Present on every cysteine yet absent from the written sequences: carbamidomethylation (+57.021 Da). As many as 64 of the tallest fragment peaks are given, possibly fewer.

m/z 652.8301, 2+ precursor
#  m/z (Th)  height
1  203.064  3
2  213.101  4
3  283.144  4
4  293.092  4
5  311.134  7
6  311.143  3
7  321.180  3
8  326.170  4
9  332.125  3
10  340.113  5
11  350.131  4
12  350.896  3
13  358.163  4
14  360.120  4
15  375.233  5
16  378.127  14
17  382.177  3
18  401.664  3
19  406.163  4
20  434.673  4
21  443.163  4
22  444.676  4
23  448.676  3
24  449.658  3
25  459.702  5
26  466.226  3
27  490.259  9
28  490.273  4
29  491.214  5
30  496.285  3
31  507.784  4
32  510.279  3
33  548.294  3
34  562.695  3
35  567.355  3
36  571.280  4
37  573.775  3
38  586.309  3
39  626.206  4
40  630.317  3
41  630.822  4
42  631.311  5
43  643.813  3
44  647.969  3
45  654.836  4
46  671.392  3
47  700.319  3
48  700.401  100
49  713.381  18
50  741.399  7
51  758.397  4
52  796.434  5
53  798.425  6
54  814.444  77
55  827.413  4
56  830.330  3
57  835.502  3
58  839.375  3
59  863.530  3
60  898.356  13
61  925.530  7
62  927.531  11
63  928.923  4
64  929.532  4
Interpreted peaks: [(375.233, "y3+"), (490.259, "y4+"), (700.401, "y6+"), (814.444, "y7+"), (927.531, "y8+"), (378.127, "b3+"), (491.214, "b4+"), (586.309, "y5-NH3+"), (796.434, "y7-H2O+"), (360.120, "b3-H2O+"), (203.064, "a2+"), (350.131, "a3+"), (643.813, "prec-H2O++"), (326.170, "int. PID")]
Likeliest peptide: DDFINPIDLSR
ID confidence: high, 99%
Mods: none; Mass error: +3.7 ppm; Matched intensity: 54%; Bond coverage: 5 of 10; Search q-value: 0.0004; Source protein: Uncharacterized protein C2C4.05 (SPAC2C4.05, O14038); Residues: 33-43; Species: Schizosaccharomyces pombe; Measured neutral mass: 1303.646 Da

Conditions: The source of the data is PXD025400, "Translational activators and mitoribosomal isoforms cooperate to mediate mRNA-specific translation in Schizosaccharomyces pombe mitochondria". The sample originates from Schizosaccharomyces pombe 927. The sample: material: mitochondria; extract: anti-cMyc immunoprecipitate. Enzyme: trypsin. Instrument used: timsTOF Pro.